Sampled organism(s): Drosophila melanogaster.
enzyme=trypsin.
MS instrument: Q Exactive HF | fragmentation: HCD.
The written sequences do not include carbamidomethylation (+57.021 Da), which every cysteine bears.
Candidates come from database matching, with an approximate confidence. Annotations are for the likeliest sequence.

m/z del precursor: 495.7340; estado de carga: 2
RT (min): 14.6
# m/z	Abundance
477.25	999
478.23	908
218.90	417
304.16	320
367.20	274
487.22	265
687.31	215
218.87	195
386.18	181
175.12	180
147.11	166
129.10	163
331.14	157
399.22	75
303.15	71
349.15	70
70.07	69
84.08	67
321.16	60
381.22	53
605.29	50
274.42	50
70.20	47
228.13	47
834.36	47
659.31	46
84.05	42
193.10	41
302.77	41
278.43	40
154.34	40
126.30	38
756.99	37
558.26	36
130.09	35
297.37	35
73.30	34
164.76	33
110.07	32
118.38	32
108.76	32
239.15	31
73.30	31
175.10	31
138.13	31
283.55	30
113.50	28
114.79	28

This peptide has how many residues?
Number of residues: 8.

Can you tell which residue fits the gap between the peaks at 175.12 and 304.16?
The separation is 129.04, consistent with glutamate (E) at residue mass 129.04.

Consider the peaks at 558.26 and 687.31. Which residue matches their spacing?
The step is 129.05; glutamate (E) has residue mass 129.04 and matches it.

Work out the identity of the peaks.
* 84.05 = Imm-E-H2O
* 175.12 = y(1)+
* 303.15 = y(5)++
* 304.16 = y(2)+
* 386.18 = b(3)+
* 487.22 = b(4)+
* 558.26 = b(5)+
* 605.29 = y(5)+
* 659.31 = a(6)+
* 687.31 = b(6)+
* 834.36 = y(7)+

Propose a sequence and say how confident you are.
RNDTAEER (confidence 99%)

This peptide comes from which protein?
Cytochrome b-c1 complex subunit Rieske, mitochondrial (RFeSP, Q9VQ29), residues 59 to 66 (not unique: other genes encoding it, 1).